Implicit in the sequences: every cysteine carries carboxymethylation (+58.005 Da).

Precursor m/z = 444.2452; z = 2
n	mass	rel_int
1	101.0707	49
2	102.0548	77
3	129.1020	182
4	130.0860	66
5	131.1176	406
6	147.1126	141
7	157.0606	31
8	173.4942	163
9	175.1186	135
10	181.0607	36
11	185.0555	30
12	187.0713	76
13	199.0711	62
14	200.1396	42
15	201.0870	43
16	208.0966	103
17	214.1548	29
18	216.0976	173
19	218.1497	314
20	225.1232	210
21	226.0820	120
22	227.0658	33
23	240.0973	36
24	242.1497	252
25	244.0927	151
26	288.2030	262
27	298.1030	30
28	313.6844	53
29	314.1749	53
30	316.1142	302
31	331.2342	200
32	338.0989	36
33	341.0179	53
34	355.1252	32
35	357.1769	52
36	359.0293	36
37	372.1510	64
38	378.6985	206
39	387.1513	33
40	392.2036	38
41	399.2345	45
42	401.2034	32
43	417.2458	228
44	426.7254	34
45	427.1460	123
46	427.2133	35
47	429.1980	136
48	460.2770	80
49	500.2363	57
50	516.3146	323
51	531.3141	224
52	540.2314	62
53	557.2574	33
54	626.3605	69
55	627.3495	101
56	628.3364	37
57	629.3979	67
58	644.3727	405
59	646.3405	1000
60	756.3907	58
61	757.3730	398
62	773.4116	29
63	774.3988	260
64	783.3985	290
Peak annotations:
* 147.1126 = y1
* 218.1497 = y2
* 331.2342 = y3
* 460.2770 = y4
* 531.3141 = y5
* 646.3405 = y6
* 774.3988 = y7
* 242.1497 = b2
* 357.1769 = b3
* 557.2574 = b5
* 129.1020 = y1-H2O
* 130.0860 = y1-NH3
* 200.1396 = y2-H2O
* 628.3364 = y6-H2O
* 756.3907 = y7-H2O
* 757.3730 = y7-NH3
* 378.6985 = y7-H2O++
* 225.1232 = b2-NH3
* 540.2314 = b5-NH3
* 214.1548 = a2
* 187.0713 = internal DA
* 201.0870 = internal AE
* 216.0976 = internal QD-CO
* 244.0927 = internal QD
* 298.1030 = internal DAE-H2O
* 316.1142 = internal DAE
* 429.1980 = internal DAEI
* 101.0707 = imm Q
* 102.0548 = imm E
ID: LQDAEIAK
Confidence in the match: firm
Also possible: -
Formula: C38H66N10O14 | Theoretical neutral mass: 886.4760 Da | Precursor mass error: -0.2 ppm | Intensity explained: 57% | Cleavages seen: 7 of 7 | Species: Sus scrofa

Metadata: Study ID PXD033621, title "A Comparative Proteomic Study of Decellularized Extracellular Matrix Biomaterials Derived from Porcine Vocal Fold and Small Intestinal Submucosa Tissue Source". Taxon: Sus scrofa. Experimental condition: material: vocal fold; treatment: native (not decellularized). Peptides were generated by digestion with trypsin. MS/MS acquired on Orbitrap Fusion.